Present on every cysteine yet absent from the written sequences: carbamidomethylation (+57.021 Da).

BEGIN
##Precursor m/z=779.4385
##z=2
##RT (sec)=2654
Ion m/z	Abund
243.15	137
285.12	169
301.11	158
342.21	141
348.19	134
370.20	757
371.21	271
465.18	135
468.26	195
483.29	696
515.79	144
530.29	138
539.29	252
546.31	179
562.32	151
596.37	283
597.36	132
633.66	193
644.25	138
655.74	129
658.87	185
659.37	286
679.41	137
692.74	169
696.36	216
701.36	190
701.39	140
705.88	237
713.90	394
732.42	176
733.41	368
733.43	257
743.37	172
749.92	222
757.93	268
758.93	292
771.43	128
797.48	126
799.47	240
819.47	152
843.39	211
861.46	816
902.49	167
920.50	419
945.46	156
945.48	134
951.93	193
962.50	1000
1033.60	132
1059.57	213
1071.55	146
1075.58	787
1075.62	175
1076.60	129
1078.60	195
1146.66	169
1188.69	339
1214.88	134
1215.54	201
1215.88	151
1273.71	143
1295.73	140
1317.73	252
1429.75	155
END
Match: IQQILTESLK(+43.01)DVK
Reliability: possible
Other contenders: IQQILTESLKDVK(+43.01) (unlikely)
Same sequence; the site is what is uncertain.
Fragment ions, assuming the first: 732.42 y6, 861.46 y7, 1075.62 y9, 1188.69 y10, 658.87 y11^2, 483.29 b4, 596.37 b5, 945.48 y8-NH3, 713.90 y12-H2O^2, 679.41 b6-H2O, 659.37 y11^2 iso1

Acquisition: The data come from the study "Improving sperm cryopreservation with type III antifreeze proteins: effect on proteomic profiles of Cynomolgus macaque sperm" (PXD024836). Recorded for this sample: organism: Macaca fascicularis; material: sperm. The sample was digested using trypsin. The spectra were recorded on timsTOF Pro.